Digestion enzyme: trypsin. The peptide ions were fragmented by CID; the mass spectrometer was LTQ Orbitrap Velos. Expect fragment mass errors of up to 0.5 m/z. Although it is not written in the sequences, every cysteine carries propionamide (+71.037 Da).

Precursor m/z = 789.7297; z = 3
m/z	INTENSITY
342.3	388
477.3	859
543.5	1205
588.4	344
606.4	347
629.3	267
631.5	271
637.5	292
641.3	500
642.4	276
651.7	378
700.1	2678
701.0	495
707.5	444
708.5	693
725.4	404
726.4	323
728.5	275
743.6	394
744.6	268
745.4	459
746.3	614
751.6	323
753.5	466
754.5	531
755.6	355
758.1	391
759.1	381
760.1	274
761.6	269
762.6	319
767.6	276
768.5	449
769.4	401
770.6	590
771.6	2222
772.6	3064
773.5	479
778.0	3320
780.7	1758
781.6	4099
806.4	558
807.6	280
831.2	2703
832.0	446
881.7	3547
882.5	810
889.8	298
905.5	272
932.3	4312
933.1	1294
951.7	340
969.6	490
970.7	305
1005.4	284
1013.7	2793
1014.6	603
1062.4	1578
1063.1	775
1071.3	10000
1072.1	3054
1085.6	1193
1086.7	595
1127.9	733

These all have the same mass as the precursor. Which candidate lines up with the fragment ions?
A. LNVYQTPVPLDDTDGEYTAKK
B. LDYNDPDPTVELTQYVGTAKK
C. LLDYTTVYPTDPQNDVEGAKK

Option C: LLDYTTVYPTDPQNDVEGAKK.

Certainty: confident
Explained peaks:
- y6, 631.5
- y10, 1085.6
- y10++, 543.5
- y13++, 700.1
- y14++, 781.6
- y15++, 831.2
- y16++, 881.7
- y17++, 932.3
- y18++, 1013.7
- y19++, 1071.3
- b3, 342.3
- b5, 606.4
- b7, 806.4
- b8, 969.6
- y14-H2O++, 772.6
- a4, 477.3
- y19-H2O++ or y19-NH3++, 1062.4
- b7 isotope, 807.6
- b8 isotope, 970.7
- y10 isotope, 1086.7